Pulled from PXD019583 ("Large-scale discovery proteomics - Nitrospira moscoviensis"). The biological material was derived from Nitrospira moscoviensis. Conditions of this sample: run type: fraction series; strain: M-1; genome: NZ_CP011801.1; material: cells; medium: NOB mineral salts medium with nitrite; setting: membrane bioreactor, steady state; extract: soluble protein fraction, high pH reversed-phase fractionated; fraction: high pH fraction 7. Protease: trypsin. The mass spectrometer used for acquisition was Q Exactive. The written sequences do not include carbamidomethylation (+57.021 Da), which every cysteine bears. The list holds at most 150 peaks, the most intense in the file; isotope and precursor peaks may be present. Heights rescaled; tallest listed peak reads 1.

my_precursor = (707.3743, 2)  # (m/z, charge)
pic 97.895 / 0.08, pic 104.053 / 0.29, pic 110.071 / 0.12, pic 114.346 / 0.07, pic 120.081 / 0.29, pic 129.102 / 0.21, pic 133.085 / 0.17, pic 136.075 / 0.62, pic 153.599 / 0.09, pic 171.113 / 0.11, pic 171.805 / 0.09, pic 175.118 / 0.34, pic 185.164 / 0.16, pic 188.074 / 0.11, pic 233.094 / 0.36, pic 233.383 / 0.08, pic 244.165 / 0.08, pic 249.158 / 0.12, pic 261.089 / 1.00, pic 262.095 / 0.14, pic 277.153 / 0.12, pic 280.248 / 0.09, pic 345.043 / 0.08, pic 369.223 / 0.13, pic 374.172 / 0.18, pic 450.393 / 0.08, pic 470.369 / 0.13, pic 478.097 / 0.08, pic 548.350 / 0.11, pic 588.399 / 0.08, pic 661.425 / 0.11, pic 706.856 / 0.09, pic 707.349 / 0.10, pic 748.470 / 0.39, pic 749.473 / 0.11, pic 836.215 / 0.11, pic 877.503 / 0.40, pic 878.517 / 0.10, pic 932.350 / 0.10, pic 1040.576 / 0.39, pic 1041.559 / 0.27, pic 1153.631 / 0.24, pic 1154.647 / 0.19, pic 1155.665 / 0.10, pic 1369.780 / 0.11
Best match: MELYESLFIIR [99%]
PTMs: none
Calculated mass: 1412.7374 Da
Precursor error: -2.4 ppm
Explained intensity: 59%
Observed mass: 1412.734 Da
Stretches of unproven order: M1-E2, F8-I10
Fragment ions: 104.053 (imm M) | 120.081 (imm F) | 136.075 (imm Y) | 175.118 (y1) | 233.094 (a2) | 249.158 (internal-LY-CO) | 261.089 (b2) | 262.095 (b2 iso1) | 277.153 (internal-LY) | 374.172 (b3) | 548.350 (y4) | 661.425 (y5) | 748.470 (y6) | 749.473 (y6 iso1) | 877.503 (y7) | 1040.576 (y8)